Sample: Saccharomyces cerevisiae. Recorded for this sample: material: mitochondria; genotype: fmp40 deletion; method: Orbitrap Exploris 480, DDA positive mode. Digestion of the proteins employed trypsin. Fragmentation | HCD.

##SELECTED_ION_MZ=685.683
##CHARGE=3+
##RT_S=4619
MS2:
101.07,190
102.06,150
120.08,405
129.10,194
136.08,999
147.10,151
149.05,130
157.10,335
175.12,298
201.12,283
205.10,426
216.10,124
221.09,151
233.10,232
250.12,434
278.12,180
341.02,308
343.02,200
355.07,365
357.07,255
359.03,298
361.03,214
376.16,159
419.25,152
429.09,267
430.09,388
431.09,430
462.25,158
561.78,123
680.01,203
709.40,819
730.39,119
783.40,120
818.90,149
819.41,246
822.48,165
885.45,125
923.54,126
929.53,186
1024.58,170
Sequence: TMLM[Oxidation]DLFYTTIPNHLTK
ID confidence: probable, 90%
Formula: C93H147N21O27S2; Theoretical neutral mass: 2054.0217 Da; Explained intensity: 38%; Cleavages seen: 4 of 16; Protein match: Protein AFG1 (AFG1, P32317); Protein positions: 133-149
Peak annotations: 136.08 immonium Y; 709.40 y6; 205.10 a2; 120.08 immonium F; 233.10 b2; 680.01 prec-17^3; 129.10 y1-18; 1024.58 y9; 822.48 y7; 376.16 int LM[Oxidation]D; 462.25 int IPNH